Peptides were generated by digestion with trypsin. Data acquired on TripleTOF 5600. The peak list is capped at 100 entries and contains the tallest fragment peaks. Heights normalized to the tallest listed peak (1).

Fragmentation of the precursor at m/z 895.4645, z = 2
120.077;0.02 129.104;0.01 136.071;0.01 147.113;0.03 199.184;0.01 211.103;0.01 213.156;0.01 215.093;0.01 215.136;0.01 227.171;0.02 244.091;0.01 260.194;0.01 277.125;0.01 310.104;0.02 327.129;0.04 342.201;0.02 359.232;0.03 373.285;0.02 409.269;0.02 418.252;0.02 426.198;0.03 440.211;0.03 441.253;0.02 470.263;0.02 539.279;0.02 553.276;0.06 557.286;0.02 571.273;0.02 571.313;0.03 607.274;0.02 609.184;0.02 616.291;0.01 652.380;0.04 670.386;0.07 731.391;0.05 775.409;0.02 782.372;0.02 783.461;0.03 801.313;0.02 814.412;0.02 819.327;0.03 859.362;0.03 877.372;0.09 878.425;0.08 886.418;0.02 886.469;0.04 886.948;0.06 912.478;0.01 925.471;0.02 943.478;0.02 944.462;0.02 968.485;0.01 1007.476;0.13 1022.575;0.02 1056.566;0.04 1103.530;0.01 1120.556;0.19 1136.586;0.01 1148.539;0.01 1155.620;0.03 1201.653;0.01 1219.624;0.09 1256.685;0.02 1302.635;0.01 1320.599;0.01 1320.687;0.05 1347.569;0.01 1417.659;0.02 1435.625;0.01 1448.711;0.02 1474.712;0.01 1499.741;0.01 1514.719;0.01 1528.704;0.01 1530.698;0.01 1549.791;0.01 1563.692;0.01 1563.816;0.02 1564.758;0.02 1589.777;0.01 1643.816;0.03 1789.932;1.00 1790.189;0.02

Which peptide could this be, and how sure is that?
1. LLDQTVLEM[Oxidation]NEDLIK | near certain

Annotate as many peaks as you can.
129.10,y1-H2O
147.11,y1
199.18,a2
227.17,b2
260.19,y2
342.20,b3
373.29,y3
470.26,b4
571.31,b5
670.39,b6
731.39,y6
782.37,y13^2
783.46,b7
878.43,y7
886.47,parent-H2O^2
886.95,parent-NH3^2
943.48,y8-CH4SO
1007.48,y8
1103.53,y9-NH3
1120.56,y9
1155.62,y10-CH4SO
1219.62,y10
1302.64,b11
1320.69,y11
1417.66,b12
1448.71,y12
1643.82,b14
1789.93,parent

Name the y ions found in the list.
y1, y2, y3, y6, y7, y8, y9, y10, y11, y12 and y13.

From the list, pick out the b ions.
b2, b3, b4, b5, b6, b7, b11, b12 and b14.